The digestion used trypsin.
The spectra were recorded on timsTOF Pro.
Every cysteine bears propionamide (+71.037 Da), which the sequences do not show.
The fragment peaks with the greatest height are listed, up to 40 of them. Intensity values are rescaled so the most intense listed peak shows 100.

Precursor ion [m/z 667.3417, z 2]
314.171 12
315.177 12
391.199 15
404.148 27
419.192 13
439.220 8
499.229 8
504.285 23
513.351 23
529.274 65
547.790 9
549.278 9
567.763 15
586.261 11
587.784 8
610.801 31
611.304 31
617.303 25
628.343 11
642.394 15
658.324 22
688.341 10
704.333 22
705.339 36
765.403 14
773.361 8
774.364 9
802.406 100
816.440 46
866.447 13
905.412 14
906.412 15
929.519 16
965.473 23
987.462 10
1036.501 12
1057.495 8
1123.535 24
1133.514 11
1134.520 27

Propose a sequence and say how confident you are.
1) IPSAYPAGLSSDR	99%

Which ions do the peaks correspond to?
PSAY internal = 419.192; y12^2 = 610.801; y12^2 13C = 611.304; p-H2O^2 = 658.324; y7 = 705.339; y8 = 802.406; y9 = 965.473; y10 = 1036.501; y11 = 1123.535